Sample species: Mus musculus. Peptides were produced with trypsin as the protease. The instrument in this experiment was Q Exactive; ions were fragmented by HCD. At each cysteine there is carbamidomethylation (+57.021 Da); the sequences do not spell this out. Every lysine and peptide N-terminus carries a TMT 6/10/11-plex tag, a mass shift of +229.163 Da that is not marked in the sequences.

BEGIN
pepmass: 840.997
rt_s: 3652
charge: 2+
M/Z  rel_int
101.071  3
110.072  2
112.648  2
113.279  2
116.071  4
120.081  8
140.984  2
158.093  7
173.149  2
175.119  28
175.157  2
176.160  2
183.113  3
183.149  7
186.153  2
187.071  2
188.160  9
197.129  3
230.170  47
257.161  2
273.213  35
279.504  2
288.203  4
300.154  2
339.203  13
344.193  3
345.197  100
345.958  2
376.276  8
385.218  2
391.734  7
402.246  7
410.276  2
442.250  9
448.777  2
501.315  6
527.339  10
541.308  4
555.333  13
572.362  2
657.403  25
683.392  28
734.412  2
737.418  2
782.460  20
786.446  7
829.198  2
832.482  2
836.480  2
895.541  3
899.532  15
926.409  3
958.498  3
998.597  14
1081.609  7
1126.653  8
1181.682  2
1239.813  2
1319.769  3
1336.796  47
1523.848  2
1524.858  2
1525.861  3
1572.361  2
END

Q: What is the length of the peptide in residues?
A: Length: 14 residues.

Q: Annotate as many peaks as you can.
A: 101.071 immonium Q | 158.093 y1-17 | 175.119 y1 | 187.071 int. EG | 230.170 tag ion | 257.161 y2-17 | 300.154 int. LEG | 339.203 int. PLQ | 345.197 b1 | 385.218 y4-17 | 402.246 y4 | 442.250 b2 | 501.315 y5 | 527.339 a3 | 555.333 b3 | 657.403 y7 | 683.392 b4 | 782.460 b5 | 786.446 y8 | 832.482 prec-17^2 | 895.541 b6 | 899.532 y9 | 998.597 y10 | 1081.609 b8 | 1126.653 y11 | 1319.769 y13-17 | 1336.796 y13

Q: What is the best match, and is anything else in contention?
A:
1. DPLQVLEGVVGAVR [confident]